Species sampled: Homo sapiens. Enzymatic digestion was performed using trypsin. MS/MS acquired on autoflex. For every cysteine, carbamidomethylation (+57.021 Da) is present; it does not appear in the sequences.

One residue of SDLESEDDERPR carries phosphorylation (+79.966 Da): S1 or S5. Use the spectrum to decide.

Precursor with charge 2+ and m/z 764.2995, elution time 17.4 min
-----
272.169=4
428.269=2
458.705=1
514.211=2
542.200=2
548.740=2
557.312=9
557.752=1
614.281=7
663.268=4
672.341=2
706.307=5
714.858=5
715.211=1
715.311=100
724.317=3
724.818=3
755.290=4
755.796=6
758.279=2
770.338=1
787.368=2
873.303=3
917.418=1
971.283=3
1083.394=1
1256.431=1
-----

S5 carries the modification: SDLES(ph)EDDERPR. A modification at S5 accounts for y8++ at 542.200, y10++ at 663.268 and y8 at 1083.394, whereas one at S1 does not.

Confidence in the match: very strong
Annotation: 715.311 is precursor-H3PO4++ | 557.312 is y4 | 614.281 is y10-H3PO4++ | 755.796 is precursor-NH3++ | 663.268 is y10++ | 272.169 is y2 | 755.290 is precursor-H2O++ | 971.283 is b8 | 873.303 is b8-H3PO4 | 672.341 is y5 | 428.269 is y3 | 542.200 is y8++ | 514.211 is b5-H3PO4 | 787.368 is y6 | 758.279 is b7-H3PO4 | 1256.431 is b10 | 557.752 is y9-H3PO4++ | 458.705 is y7++ | 770.338 is y6-NH3 | 1083.394 is y8